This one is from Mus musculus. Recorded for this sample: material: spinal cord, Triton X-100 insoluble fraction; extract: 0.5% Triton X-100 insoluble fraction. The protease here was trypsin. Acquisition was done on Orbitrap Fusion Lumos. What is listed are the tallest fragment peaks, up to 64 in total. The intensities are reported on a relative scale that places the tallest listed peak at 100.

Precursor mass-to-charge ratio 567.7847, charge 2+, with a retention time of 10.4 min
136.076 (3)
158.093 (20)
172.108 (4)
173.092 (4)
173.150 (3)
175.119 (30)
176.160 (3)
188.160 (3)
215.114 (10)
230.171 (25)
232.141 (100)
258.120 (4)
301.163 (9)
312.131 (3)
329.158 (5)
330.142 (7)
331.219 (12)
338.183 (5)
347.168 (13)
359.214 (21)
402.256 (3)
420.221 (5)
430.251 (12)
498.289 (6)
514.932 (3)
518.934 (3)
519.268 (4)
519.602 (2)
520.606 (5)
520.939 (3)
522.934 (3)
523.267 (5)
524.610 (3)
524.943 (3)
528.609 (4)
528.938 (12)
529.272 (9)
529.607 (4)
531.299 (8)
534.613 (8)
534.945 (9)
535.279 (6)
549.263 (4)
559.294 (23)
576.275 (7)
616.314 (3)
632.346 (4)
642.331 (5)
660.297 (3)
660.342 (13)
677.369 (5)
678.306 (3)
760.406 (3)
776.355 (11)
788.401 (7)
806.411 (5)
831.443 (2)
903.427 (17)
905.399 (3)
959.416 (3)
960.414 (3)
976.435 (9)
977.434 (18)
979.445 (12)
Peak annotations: y1-NH3+ 158.09; y1+ 175.12; y2-NH3+ 215.11; cleaved tag 230.17; y2+ 232.14; y3-H2O+ 329.16; y3-NH3+ 330.14; a1+ 331.22; y3+ 347.17; b1+ 359.21; a2+ 402.26; b2+ 430.25; a3+ 531.30; b3+ 559.29; y5+ 576.28; a4+ 632.35; b4-H2O+ 642.33; b4+ 660.34; a5+ 760.41; y7+ 776.36; b5+ 788.40; b6+ 903.43
Leading candidate: (tmt)-EAETQDGR
ID confidence: 99%
Next best: n/a
PTMs: a TMT 6/10/11-plex tag on the N-terminus
Elemental formula: C42[13C]4H76N13[15N]O19
Matched intensity: 63%
Residues whose order the peaks leave open: none